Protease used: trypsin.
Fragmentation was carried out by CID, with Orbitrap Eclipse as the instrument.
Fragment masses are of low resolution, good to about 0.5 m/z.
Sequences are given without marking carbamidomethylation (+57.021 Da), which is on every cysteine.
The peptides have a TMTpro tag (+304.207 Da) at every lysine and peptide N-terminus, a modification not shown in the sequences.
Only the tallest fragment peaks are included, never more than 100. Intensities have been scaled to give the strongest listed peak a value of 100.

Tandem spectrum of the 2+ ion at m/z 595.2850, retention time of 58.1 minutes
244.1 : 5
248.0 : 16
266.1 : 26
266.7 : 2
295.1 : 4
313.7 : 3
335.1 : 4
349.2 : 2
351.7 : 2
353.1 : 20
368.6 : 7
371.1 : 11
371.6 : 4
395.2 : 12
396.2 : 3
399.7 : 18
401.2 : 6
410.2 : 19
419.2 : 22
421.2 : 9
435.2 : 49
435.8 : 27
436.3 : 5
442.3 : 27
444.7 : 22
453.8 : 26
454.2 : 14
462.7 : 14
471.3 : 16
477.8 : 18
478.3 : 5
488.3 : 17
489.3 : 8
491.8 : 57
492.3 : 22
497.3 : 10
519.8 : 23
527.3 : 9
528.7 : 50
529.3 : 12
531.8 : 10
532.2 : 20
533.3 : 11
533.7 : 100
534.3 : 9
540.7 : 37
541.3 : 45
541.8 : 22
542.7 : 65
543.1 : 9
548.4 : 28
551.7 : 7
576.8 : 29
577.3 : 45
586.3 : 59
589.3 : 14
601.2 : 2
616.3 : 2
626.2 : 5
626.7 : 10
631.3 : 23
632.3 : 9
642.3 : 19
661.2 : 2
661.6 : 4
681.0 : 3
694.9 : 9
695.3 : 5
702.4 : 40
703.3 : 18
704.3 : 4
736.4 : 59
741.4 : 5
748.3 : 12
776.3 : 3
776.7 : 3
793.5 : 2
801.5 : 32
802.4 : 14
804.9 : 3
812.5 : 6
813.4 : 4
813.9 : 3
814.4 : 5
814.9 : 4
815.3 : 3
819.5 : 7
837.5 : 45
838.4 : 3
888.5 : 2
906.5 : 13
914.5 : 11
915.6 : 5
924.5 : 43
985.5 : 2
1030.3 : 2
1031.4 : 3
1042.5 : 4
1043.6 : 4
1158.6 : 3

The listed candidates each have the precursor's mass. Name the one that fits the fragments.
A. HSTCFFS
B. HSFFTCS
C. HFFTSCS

Answer: C

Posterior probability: 99%
Marked peaks: 266.1 -> y2; 353.1 -> y3; 454.2 -> y4; 601.2 -> y5; 748.3 -> y6; 442.3 -> b1; 589.3 -> b2; 736.4 -> b3; 837.5 -> b4; 924.5 -> b5; 542.7 -> b6++; 248.0 -> y2-H2O; 335.1 -> y3-H2O; 819.5 -> b4-H2O; 906.5 -> b5-H2O; 586.3 -> parent-H2O++; 838.4 -> b4 13C